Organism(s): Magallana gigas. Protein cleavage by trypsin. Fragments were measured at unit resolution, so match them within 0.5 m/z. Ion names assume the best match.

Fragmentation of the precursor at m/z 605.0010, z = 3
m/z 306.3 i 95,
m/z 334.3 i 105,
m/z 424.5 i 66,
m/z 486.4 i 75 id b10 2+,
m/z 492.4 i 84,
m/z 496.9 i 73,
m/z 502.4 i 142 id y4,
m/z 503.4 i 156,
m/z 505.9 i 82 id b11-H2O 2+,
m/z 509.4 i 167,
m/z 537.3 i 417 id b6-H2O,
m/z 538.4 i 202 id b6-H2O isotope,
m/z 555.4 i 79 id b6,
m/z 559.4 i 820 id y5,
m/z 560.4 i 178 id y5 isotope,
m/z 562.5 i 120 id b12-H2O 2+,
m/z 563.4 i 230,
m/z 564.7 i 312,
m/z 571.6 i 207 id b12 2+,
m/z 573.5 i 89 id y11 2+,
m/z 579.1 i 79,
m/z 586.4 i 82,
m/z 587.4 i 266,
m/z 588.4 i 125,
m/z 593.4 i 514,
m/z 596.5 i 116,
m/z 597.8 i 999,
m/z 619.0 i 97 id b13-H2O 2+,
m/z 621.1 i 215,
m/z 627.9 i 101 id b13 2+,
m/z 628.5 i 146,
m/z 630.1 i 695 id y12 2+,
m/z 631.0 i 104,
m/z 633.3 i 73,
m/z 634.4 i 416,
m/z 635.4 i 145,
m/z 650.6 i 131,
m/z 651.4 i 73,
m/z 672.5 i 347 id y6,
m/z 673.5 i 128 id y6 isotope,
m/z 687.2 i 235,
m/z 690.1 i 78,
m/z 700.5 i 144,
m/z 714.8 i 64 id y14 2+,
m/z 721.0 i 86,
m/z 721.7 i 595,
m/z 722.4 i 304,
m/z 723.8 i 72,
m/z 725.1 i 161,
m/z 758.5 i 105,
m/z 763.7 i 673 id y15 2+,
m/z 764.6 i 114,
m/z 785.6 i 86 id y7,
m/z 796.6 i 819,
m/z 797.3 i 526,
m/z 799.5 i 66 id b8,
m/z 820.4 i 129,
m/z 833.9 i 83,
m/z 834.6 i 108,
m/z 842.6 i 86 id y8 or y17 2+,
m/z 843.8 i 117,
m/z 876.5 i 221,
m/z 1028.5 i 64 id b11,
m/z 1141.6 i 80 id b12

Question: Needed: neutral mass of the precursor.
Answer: 1811.981 Da, calculated as (m/z − 1.00728) × 3.

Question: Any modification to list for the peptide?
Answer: No, none.

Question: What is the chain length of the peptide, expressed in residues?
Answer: Residue count: 18.

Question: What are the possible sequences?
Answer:
- ESAPGIIMATGIIGQNLK, probability 0.99

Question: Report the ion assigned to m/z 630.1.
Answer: The ion y12 2+ accounts for m/z 630.1: the last 12 residues (IMATGIIGQNLK), charge 2+.

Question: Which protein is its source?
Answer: Sortilin-related receptor (CGI_10011205, K1QXA9), residues 458 to 475 (not unique: other genes encoding it, 1).

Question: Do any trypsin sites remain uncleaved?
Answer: No missed cleavages.